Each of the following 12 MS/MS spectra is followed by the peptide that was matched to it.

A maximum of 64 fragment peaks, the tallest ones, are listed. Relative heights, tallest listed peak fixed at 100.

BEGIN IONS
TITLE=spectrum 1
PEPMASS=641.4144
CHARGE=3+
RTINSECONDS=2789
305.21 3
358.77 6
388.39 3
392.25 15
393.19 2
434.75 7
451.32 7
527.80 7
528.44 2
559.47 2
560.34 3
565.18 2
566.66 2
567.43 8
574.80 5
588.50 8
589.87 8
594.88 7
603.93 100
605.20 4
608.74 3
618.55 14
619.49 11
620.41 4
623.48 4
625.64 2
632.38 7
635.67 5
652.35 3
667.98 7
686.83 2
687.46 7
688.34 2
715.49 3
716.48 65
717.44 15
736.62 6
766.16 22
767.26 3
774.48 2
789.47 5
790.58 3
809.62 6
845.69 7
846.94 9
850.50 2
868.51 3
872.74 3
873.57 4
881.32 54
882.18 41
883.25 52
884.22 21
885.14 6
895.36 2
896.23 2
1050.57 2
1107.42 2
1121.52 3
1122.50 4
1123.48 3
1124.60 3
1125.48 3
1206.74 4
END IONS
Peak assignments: 451.32 is y1 | 716.48 is y4 | 358.77 is y4²⁺ | 574.80 is y5²⁺ | 618.55 is y6²⁺ | 667.98 is y7²⁺ | 766.16 is y9²⁺ | 392.25 is b1 | 588.50 is b3 | 687.46 is b4 | 774.48 is b5 | 1206.74 is b6 | 603.93 is b6²⁺ | 736.62 is b9²⁺ | 560.34 is a3 | 393.19 is b1 iso1 | 688.34 is b4 iso1
Leading candidate: [TMTpro]-SPVVSK[TMTpro]PPAK[TMTpro] (99%)
Modified residues: a TMTpro tag on the N-terminus, a TMTpro tag on K6 and a TMTpro tag on K10; Matched intensity: 43%; Bond coverage: 6 of 9

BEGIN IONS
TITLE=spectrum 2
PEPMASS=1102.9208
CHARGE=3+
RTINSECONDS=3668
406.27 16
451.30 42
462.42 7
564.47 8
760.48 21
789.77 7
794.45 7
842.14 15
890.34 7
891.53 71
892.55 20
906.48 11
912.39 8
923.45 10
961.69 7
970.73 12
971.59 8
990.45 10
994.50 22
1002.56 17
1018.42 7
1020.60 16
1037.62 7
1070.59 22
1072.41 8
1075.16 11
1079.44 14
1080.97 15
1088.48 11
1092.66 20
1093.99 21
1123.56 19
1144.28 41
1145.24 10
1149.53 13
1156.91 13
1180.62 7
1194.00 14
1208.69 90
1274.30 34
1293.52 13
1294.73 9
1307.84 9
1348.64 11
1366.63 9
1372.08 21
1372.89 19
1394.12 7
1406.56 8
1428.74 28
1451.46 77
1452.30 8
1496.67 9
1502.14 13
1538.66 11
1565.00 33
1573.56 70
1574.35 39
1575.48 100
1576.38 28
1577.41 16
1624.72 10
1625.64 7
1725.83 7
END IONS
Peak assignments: 451.30 is y1 | 564.47 is y2 | 794.45 is y4 | 891.53 is y5 | 1020.60 is y6 | 1149.53 is y7 | 842.14 is y9²⁺ | 1092.66 is y14²⁺ | 1274.30 is y17²⁺ | 1451.46 is y20²⁺ | 406.27 is b1 | 760.48 is b4 | 923.45 is b5 | 462.42 is b5²⁺ | 994.50 is b6 | 1123.56 is b7 | 1180.62 is b8 | 1366.63 is b10 | 1624.72 is b12 | 1725.83 is b13 | 1079.44 is b14²⁺ | 1144.28 is b15²⁺ | 1208.69 is b16²⁺ | 1307.84 is b18²⁺ | 1372.08 is b19²⁺ | 1428.74 is b20²⁺ | 1002.56 is y6-H2O | 1348.64 is b10-H2O | 1070.59 is b14-H2O²⁺ | 906.48 is y10²⁺ or b5-NH3 | 892.55 is y5 iso1 | 1625.64 is b12 iso1
Leading candidate: [TMTpro]-TPQEYAEGSVEETK[TMTpro]EEPTEIK[TMTpro] (99%)
Modified residues: a TMTpro tag on the N-terminus, a TMTpro tag on K14 and a TMTpro tag on K21; Matched intensity: 56%; Bond coverage: 16 of 20

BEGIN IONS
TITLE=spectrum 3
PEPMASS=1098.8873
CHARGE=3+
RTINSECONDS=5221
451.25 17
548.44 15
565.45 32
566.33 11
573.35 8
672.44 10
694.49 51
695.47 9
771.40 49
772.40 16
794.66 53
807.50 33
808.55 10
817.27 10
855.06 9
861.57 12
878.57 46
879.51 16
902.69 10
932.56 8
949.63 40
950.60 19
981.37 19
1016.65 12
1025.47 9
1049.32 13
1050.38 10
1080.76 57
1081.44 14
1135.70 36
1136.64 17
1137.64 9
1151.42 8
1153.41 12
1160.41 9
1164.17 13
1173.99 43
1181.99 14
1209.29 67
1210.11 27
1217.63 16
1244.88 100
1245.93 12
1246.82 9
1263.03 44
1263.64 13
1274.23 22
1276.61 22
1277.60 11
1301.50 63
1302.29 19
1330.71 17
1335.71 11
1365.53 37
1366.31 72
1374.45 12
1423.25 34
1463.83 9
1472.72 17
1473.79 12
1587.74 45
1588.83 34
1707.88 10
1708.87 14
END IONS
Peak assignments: 451.25 is y1 | 565.45 is y2 | 694.49 is y3 | 807.50 is y4 | 878.57 is y5 | 949.63 is y6 | 1135.70 is y7 | 1263.64 is y8 | 1463.83 is y10 | 1707.88 is y12 | 1263.03 is y20²⁺ | 672.44 is b3 | 771.40 is b4 | 1276.61 is b9 | 1472.72 is b11 | 1587.74 is b12 | 794.66 is b12²⁺ | 981.37 is b15²⁺ | 1016.65 is b16²⁺ | 1080.76 is b17²⁺ | 1173.99 is b18²⁺ | 1209.29 is b19²⁺ | 1244.88 is b20²⁺ | 1301.50 is b21²⁺ | 1365.53 is b22²⁺ | 548.44 is y2-NH3 | 861.57 is y5-NH3 | 932.56 is y6-NH3 | 566.33 is y2 iso1 | 695.47 is y3 iso1 | 772.40 is b4 iso1 | 808.55 is y4 iso1 | 879.51 is y5 iso1 | 950.60 is y6 iso1 | 1136.64 is y7 iso1 | 1277.60 is b9 iso1 | 1473.79 is b11 iso1 | 1588.83 is b12 iso1
Leading candidate: [TMTpro]-HTEVPTGTC[Methylthio]PVDPFEAQWAALENK[TMTpro] (99%)
Modified residues: a TMTpro tag on the N-terminus, methylthio (MMTS) blocking on C9 and a TMTpro tag on K24; Matched intensity: 73%; Bond coverage: 15 of 23

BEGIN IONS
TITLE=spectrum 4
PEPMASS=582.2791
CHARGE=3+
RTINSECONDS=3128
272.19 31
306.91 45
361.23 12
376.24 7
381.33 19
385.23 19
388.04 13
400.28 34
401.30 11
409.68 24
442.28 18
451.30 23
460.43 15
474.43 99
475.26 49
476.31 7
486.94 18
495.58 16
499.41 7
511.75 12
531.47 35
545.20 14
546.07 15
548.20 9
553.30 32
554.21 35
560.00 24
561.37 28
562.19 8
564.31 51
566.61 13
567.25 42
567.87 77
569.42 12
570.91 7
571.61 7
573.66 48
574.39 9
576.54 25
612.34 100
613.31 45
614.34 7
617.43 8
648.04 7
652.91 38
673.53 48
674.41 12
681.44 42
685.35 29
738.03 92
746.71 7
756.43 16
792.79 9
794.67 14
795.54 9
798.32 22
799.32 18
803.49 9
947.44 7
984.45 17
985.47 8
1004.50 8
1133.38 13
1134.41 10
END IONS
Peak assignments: 272.19 is y2 | 400.28 is y3 | 798.32 is y6 | 984.45 is y8 | 685.35 is y11²⁺ | 376.24 is b1 | 381.33 is b4²⁺ | 409.68 is b5²⁺ | 947.44 is b6 | 474.43 is b6²⁺ | 673.53 is b9²⁺ | 306.91 is b3²⁺ or y5²⁺ | 567.25 is y9²⁺ or b7²⁺ | 612.34 is y5 or b3 | 1133.38 is y9 or b7 | 576.54 is p-H2O³⁺ | 401.30 is y3 iso1 | 985.47 is y8 iso1
Leading candidate: [TMTpro]-AVHC[Methylthio]GEWPDQPR (99%)
Modified residues: a TMTpro tag on the N-terminus and methylthio (MMTS) blocking on C4; Matched intensity: 37%; Bond coverage: 6 of 11

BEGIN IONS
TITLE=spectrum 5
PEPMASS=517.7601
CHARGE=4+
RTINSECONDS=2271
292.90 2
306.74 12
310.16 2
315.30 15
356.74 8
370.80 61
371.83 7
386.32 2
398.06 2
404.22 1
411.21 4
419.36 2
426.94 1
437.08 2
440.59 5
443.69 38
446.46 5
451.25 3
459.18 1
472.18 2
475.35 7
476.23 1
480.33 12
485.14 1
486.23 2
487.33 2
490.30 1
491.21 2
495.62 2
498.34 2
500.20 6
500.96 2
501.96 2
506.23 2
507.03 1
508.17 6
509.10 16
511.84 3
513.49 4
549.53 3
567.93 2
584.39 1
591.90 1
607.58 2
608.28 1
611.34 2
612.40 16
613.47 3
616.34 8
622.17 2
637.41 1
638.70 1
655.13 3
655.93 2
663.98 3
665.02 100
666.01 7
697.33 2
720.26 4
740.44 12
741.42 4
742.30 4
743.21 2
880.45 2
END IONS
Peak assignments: 508.17 is y4 | 742.30 is y6 | 616.34 is y10²⁺ | 665.02 is y11²⁺ | 443.69 is y11³⁺ | 475.35 is b2 | 612.40 is b3 | 306.74 is b3²⁺ | 740.44 is b4 | 370.80 is b4²⁺ | 419.36 is b5²⁺ | 663.98 is b9²⁺ | 480.33 is y12-H2O³⁺ | 476.23 is b2 iso1 | 613.47 is b3 iso1 | 741.42 is b4 iso1 | 743.21 is y6 iso1
Leading candidate: [TMTpro]-VAHQPPYTQPHC[Methylthio]SPR (99%)
Modified residues: a TMTpro tag on the N-terminus and methylthio (MMTS) blocking on C12; Matched intensity: 66%; Bond coverage: 6 of 14

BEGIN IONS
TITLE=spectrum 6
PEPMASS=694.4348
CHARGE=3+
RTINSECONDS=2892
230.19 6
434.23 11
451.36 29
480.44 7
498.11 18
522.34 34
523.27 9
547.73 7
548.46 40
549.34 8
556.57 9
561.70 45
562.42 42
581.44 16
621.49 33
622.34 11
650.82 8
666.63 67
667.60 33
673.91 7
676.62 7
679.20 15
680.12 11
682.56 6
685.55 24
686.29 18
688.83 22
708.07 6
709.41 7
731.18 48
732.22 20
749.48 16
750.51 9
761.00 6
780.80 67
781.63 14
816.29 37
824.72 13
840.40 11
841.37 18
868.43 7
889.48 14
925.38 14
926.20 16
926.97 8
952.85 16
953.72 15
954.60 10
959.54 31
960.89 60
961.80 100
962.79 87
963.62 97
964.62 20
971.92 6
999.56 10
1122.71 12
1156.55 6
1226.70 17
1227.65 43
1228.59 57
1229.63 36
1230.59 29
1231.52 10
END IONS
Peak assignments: 451.36 is y1 | 522.34 is y2 | 621.49 is y3 | 749.48 is y4 | 959.54 is y6 | 480.44 is y6²⁺ | 824.72 is y9²⁺ | 434.23 is b1 | 562.42 is b2 | 498.11 is b3²⁺ | 1122.71 is b4 | 731.18 is b7²⁺ | 780.80 is b8²⁺ | 816.29 is b9²⁺ | 688.83 is p-H2O³⁺ | 523.27 is y2 iso1 | 622.34 is y3 iso1 | 750.51 is y4 iso1
Leading candidate: [TMTpro]-EQK[TMTpro]QPLQVAK[TMTpro] (99%)
Modified residues: a TMTpro tag on the N-terminus, a TMTpro tag on K3 and a TMTpro tag on K10; Matched intensity: 29%; Bond coverage: 8 of 9

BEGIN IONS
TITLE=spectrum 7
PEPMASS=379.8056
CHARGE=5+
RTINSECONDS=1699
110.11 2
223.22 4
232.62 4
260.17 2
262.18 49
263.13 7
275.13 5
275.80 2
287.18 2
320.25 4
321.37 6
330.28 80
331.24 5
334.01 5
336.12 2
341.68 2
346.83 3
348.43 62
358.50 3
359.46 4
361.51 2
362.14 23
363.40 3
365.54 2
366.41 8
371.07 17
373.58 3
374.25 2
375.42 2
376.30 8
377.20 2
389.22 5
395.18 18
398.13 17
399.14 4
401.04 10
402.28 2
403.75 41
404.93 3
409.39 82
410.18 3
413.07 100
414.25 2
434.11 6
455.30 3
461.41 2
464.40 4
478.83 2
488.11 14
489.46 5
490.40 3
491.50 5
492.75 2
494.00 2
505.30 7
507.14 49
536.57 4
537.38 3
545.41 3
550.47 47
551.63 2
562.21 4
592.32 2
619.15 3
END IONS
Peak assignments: 262.18 is y2 | 505.30 is y5 | 562.21 is y6 | 330.28 is y7²⁺ | 401.04 is y11³⁺ | 348.43 is b3²⁺ | 550.47 is b6²⁺ | 413.07 is b7³⁺ | 507.14 is b11³⁺ | 488.11 is b10³⁺ or y5-NH3 | 110.11 is Imm-H
Leading candidate: [TMTpro]-RPHQYLHPGAGDSR (99%)
Modified residues: a TMTpro tag on the N-terminus; Matched intensity: 54%; Bond coverage: 7 of 13

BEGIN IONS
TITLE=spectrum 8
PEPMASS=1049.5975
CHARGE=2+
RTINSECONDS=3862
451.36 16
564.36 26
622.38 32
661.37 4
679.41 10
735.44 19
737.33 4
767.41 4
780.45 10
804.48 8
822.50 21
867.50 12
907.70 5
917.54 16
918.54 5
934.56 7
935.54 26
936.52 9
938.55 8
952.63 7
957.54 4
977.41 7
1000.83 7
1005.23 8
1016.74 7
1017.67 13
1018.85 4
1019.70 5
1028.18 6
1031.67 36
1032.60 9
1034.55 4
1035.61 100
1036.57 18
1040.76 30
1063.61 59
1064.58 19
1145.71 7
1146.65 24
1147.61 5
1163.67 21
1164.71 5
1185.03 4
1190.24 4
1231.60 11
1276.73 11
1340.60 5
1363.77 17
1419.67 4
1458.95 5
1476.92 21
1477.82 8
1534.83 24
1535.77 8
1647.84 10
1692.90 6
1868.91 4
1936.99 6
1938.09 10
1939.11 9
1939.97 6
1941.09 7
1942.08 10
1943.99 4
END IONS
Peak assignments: 451.36 is y1 | 564.36 is y2 | 679.41 is y3 | 780.45 is y4 | 867.50 is y5 | 938.55 is y6 | 1035.61 is y7 | 1163.67 is y8 | 1276.73 is y9 | 1363.77 is y10 | 1476.92 is y11 | 1692.90 is y13 | 622.38 is b3 | 735.44 is b4 | 822.50 is b5 | 935.54 is b6 | 1063.61 is b7 | 1231.60 is b9 | 1419.67 is b11 | 1534.83 is b12 | 1647.84 is b13 | 661.37 is y3-H2O | 1017.67 is y7-H2O | 1145.71 is y8-H2O | 1146.65 is y8-NH3 | 1458.95 is y11-H2O | 804.48 is b5-H2O | 917.54 is b6-H2O | 1040.76 is p-H2O²⁺ | 936.52 is b6 iso1 | 1018.85 is y7-H2O iso1 | 1036.57 is y7 iso1 | 1064.58 is b7 iso1 | 1147.61 is y8-NH3 iso1 | 1164.71 is y8 iso1 | 1477.82 is y11 iso1 | 1535.77 is b12 iso1
Leading candidate: [TMTpro]-TTDLSIQPASTDLK[TMTpro] (99%)
Modified residues: a TMTpro tag on the N-terminus and a TMTpro tag on K14; Matched intensity: 77%; Bond coverage: 12 of 13

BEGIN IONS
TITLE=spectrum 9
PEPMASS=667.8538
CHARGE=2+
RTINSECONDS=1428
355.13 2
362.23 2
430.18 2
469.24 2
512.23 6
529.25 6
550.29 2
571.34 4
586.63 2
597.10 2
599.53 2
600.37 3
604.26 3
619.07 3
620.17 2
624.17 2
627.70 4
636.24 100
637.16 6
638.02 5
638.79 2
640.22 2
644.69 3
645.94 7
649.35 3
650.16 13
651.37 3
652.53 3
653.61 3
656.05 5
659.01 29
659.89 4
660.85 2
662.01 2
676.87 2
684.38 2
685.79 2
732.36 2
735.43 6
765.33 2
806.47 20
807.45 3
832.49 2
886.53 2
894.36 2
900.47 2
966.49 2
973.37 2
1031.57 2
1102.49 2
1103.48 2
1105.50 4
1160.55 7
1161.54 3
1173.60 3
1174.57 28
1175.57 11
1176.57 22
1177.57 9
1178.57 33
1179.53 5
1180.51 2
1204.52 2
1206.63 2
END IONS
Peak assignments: 529.25 is y4 | 600.37 is y5 | 362.23 is b1 | 550.29 is b3 | 735.43 is b5 | 806.47 is b6 | 1031.57 is b8 | 1160.55 is b9 | 512.23 is y4-NH3 | 636.24 is a4 | 659.01 is p-H2O²⁺ | 807.45 is b6 iso1 | 1161.54 is b9 iso1
Leading candidate: [TMTpro]-GSTNAAPQER (99%)
Modified residues: a TMTpro tag on the N-terminus; Matched intensity: 44%; Bond coverage: 6 of 9

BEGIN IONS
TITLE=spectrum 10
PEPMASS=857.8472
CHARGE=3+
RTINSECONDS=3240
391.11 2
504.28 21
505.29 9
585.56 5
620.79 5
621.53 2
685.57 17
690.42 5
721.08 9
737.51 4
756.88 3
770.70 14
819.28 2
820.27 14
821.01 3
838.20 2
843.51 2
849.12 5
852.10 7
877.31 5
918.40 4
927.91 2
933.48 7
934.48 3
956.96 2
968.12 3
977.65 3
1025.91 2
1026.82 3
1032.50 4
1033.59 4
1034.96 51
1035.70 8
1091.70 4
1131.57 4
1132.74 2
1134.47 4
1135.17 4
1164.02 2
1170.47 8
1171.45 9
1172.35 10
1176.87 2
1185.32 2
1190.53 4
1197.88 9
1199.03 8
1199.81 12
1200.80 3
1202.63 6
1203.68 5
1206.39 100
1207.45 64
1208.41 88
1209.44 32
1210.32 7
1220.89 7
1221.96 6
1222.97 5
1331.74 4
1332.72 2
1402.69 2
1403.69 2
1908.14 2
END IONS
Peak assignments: 391.11 is y3 | 504.28 is y4 | 819.28 is y7 | 933.48 is y8 | 1032.50 is y9 | 1131.57 is y10 | 1202.63 is y11 | 1331.74 is y12 | 1402.69 is y13 | 737.51 is b1 | 585.56 is b2²⁺ | 685.57 is b4²⁺ | 721.08 is b5²⁺ | 770.70 is b6²⁺ | 820.27 is b7²⁺ | 877.31 is b8²⁺ | 1034.96 is b11²⁺ | 968.12 is b10-H2O²⁺ | 852.10 is p-H2O³⁺ | 505.29 is y4 iso1 | 934.48 is y8 iso1 | 1132.74 is y10 iso1 | 1203.68 is y11 iso1 | 1332.72 is y12 iso1 | 1403.69 is y13 iso1
Leading candidate: [TMTpro]-K[TMTpro]K[TMTpro]AEAVVNTVDISER (99%)
Modified residues: a TMTpro tag on the N-terminus, a TMTpro tag on K1 and a TMTpro tag on K2; Matched intensity: 31%; Bond coverage: 10 of 14

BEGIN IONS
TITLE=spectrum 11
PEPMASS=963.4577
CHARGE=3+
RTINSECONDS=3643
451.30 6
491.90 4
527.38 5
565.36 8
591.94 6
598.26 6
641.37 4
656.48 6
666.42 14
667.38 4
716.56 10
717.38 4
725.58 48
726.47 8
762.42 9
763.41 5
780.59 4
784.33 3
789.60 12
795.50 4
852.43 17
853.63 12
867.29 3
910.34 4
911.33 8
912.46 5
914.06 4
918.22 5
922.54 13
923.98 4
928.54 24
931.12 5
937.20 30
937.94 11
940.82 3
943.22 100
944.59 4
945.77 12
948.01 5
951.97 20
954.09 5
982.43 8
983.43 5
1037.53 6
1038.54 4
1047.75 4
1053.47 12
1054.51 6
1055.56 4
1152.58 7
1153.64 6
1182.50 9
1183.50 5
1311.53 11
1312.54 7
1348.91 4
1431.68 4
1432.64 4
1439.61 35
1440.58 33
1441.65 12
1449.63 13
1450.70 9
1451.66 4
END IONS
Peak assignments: 451.30 is y1 | 565.36 is y2 | 666.42 is y3 | 852.43 is y5 | 1037.53 is y7 | 1152.58 is y8 | 641.37 is y9²⁺ | 1449.63 is y11 | 725.58 is y11²⁺ | 789.60 is y12²⁺ | 954.09 is y15²⁺ | 762.42 is b4 | 911.33 is b5 | 982.43 is b6 | 1053.47 is b7 | 1182.50 is b8 | 1311.53 is b9 | 1439.61 is b10 | 1431.68 is y11-H2O | 716.56 is y11-H2O²⁺ | 667.38 is y3 iso1 | 763.41 is b4 iso1 | 853.63 is y5 iso1 | 912.46 is b5 iso1 | 983.43 is b6 iso1 | 1054.51 is b7 iso1 | 1153.64 is y8 iso1 | 1183.50 is b8 iso1 | 1312.54 is b9 iso1 | 1440.58 is b10 iso1 | 1450.70 is y11 iso1
Leading candidate: [TMTpro]-EQSIC[Methylthio]AAEEQPAEDGQGETNK[TMTpro] (99%)
Modified residues: a TMTpro tag on the N-terminus, methylthio (MMTS) blocking on C5 and a TMTpro tag on K21; Matched intensity: 51%; Bond coverage: 14 of 20

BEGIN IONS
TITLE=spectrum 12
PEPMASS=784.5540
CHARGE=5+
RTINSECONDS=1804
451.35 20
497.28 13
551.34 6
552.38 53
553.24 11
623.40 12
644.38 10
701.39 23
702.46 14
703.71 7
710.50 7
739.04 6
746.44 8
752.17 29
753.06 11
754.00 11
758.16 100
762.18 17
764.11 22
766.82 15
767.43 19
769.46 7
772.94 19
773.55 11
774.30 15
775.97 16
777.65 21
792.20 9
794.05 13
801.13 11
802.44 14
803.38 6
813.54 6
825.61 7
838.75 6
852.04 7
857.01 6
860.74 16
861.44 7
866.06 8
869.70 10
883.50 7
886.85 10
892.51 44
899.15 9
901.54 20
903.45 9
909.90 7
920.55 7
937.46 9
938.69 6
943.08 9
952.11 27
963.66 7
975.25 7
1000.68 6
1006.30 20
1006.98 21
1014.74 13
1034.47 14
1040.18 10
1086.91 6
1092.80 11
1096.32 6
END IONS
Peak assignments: 497.28 is y4 | 644.38 is y5 | 701.39 is y6 | 802.44 is y7 | 903.45 is y8 | 975.25 is y19²⁺ | 899.15 is b15²⁺ | 1014.74 is b18²⁺ | 451.35 is a2 | 702.46 is y6 iso1 | 803.38 is y7 iso1
Leading candidate: [TMTpro]-SSQSNYGQHGSGSSQSSGYGQHGSSSGQTTGFGQHR (90%)
Modified residues: a TMTpro tag on the N-terminus; Matched intensity: 15%; Bond coverage: 8 of 35

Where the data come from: The sample comes from Homo sapiens. Sample details: strain: neuroblastoma cell line expressing inducible ALK-BirA*; material: cells; extract: streptavidin pull-down of biotinylated proteins. Proteins were subjected to digestion with trypsin. The spectra come from Orbitrap Fusion Lumos, and fragmentation was by CID. MS2 resolution: low (0.5 m/z tolerance).